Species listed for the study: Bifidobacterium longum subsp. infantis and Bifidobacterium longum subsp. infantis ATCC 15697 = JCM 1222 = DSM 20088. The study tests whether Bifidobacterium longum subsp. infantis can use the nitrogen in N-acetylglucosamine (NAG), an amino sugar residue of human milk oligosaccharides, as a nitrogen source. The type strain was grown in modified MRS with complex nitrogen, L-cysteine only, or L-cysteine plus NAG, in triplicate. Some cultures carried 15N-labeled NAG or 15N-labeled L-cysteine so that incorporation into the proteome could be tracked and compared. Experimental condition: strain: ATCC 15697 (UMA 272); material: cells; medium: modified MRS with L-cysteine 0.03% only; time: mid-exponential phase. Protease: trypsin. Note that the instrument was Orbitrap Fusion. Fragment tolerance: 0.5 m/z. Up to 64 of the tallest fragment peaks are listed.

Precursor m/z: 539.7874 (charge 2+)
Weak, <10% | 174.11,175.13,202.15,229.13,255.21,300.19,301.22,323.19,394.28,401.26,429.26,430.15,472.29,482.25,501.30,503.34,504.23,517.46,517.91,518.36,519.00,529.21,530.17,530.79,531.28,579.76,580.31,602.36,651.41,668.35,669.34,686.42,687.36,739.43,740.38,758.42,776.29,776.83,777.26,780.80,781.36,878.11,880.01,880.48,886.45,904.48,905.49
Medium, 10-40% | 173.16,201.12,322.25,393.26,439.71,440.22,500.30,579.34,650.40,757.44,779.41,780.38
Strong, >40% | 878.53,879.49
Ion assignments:
mz,ion
173.16,a2
201.12,b2
300.19,b3
322.25,y2
393.26,y3
394.28,y3 M+1
429.26,b4
430.15,b4 M+1
439.71,y7(2+)
482.25,b5-H2O
500.30,b5
501.30,b5 M+1
530.79,precursor-H2O(2+)
579.34,y4
650.40,y5
651.41,y5 M+1
668.35,b6-H2O
669.34,b6-H2O M+1
686.42,b6
687.36,b6 M+1
739.43,b7-H2O
740.38,b7-H2O M+1
757.44,b7
758.42,b7 M+1
779.41,y6
780.38,y6 M+1
878.53,y7
879.49,y7 M+1
904.48,b8
905.49,b8 M+1
Assignment: TVVEAWAFR
Confidence in the match: 99%
Competing matches: none found
Mods: none; Formula: C51H75N13O13; Calculated mass: 1077.5607 Da; Precursor error: -0.4 ppm; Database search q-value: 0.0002; Organism: Bifidobacterium longum; Neutral mass: 1077.560 Da